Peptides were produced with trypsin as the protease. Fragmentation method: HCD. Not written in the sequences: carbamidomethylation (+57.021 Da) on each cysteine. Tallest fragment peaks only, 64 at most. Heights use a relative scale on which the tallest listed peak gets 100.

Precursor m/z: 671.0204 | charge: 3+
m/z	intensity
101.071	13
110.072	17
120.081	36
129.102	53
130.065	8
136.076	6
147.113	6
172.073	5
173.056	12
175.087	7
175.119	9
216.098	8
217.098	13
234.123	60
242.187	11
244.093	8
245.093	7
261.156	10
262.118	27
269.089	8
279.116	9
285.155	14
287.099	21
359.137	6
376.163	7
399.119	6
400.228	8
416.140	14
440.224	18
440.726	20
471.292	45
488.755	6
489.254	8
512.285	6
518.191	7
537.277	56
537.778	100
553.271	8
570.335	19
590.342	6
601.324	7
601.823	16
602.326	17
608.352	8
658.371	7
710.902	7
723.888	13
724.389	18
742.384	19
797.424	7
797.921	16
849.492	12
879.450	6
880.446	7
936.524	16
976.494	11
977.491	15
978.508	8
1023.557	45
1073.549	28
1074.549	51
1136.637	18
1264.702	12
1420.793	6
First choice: NFNSQGVQISSGALHPLNK
How sure: 0.99
Mods: none; Precursor error: +5.5 ppm; Matched intensity: 41%; Cleavages seen: 12 of 18; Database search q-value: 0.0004; Neutral mass: 2010.039 Da; Cleavage: one end was not made by the enzyme; Order taken from the database: N1-F2, S4-Q5, G6-V7, G12-L14, P16-L17
Ions assigned: immonium Q at 101.071, immonium H at 110.072, immonium F at 120.081, y1-H2O at 129.102, y1 at 147.113, internal SGA at 216.098, a2 at 234.123, b2-NH3 at 245.093, y2 at 261.156, b2 at 262.118, internal QGV at 285.155, b3-NH3 at 359.137, b3 at 376.163, y4 at 471.292, y10++ at 512.285, y5 at 608.352, y14++ at 710.902, y8 at 849.492, y9 at 936.524, y10 at 1023.557, y11 at 1136.637, y12 at 1264.702, y14 at 1420.793